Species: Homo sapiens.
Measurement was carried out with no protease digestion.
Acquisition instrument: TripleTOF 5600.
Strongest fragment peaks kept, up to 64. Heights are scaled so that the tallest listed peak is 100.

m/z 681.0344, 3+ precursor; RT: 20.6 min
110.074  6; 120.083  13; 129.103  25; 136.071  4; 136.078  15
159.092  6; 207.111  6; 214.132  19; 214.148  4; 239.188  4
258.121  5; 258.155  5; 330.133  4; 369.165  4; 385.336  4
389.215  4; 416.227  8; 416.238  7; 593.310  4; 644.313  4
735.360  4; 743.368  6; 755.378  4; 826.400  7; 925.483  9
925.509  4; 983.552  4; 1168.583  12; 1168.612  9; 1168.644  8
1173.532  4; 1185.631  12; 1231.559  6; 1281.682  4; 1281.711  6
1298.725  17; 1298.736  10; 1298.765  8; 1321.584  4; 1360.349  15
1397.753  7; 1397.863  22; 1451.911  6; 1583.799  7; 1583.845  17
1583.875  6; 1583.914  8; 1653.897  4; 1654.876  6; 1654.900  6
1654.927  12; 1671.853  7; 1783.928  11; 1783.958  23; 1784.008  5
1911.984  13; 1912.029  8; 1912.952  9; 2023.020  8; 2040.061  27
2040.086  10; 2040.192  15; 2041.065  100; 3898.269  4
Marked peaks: y4 416.23, y12 1185.63, y12(2+) 593.31, y13 +I 1298.73, y15 +WV 1583.88, y16 +A 1654.90, y17 +E 1783.96, y18 +E 1912.95, b5 644.31, b6 +V 743.37, y7-NH3 755.38, y9-NH3 925.48, y12-NH3 1168.61, y13-NH3 1281.68, Imm-W 159.09
Top hit: KEEAWVIGSVVARAEGSPR
Est. probability: 0.90
Next best: none
Formula: C89H145N27O28; Calculated monoisotopic mass: 2040.0752 Da; Mass error: +3.0 ppm; Matched intensity: 20%; Backbone bonds with an ion: 8 of 18; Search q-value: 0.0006; From protein: Trifunctional purine biosynthetic protein adenosine-3 (GART, P22102); Measured neutral mass: 2040.081 Da